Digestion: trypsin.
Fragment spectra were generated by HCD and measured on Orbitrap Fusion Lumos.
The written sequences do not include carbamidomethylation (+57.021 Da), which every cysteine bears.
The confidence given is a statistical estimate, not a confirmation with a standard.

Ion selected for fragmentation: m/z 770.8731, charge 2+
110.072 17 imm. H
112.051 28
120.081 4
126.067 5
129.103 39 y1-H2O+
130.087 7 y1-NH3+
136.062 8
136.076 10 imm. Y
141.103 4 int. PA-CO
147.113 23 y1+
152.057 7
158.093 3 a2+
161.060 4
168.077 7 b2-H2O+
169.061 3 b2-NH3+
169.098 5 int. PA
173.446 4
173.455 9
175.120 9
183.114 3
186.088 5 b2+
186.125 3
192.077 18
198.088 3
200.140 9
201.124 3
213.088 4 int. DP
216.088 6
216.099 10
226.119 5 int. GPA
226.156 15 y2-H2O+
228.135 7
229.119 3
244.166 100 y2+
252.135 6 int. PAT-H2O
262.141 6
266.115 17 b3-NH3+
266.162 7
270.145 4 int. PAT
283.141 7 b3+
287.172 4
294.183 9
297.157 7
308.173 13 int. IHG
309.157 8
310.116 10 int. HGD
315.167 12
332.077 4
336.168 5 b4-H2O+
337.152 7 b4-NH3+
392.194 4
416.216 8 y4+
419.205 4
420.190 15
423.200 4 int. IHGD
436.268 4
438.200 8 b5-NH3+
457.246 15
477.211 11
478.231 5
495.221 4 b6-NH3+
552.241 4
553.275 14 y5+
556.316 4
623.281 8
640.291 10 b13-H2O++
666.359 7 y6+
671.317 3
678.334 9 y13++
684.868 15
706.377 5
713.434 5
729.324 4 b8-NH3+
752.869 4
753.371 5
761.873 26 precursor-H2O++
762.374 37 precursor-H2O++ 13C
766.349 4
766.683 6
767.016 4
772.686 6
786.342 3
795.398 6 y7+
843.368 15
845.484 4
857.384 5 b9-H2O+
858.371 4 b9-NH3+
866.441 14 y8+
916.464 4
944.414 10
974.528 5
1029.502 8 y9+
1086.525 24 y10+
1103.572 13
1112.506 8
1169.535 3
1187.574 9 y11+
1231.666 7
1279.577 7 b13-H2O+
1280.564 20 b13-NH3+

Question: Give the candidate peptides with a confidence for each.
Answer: QGPATGYAEIHGDPK - 0.99

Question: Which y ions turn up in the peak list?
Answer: y1, y2, y4, y5, y6, y7, y8, y9, y10, y11 and y13.

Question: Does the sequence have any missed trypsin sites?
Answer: No missed sites.

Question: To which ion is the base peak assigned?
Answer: m/z 244.166, ion y2+, the last 2 residues (PK), charge 1+.

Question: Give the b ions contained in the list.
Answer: b2 and b3.